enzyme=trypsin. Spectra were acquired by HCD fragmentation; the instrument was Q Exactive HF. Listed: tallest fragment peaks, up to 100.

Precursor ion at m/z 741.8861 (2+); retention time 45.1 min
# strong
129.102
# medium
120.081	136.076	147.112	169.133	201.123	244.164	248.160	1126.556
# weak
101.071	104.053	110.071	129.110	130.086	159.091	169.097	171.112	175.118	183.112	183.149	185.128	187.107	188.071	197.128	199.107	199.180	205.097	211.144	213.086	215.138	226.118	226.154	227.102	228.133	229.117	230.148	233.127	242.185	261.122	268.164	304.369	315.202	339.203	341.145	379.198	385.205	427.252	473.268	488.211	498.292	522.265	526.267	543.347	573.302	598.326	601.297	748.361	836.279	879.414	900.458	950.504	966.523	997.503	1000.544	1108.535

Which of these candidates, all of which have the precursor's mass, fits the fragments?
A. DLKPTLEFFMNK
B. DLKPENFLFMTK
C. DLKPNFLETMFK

B; DLKPENFLFMTK. Totals of matched b and y ions: 3 for A, 7 for B and 4 for C.

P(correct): 99%
Peaks accounted for: imm M (104.053); imm F (120.081); y1-H2O (129.102); y1-NH3 (130.086); y1 (147.112); a2 (201.123); b2 (229.117); y2-H2O (230.148); y2 (248.160); b3-H2O (339.203); int. PEN (341.145); y3 (379.198); y6-NH3^2 (385.205); int. PENF (488.211); int. NFLF (522.265); y4 (526.267); int. PENFL (601.297); int. PENFLF (748.361); y7 (900.458); y9-H2O (1108.535); y9 (1126.556)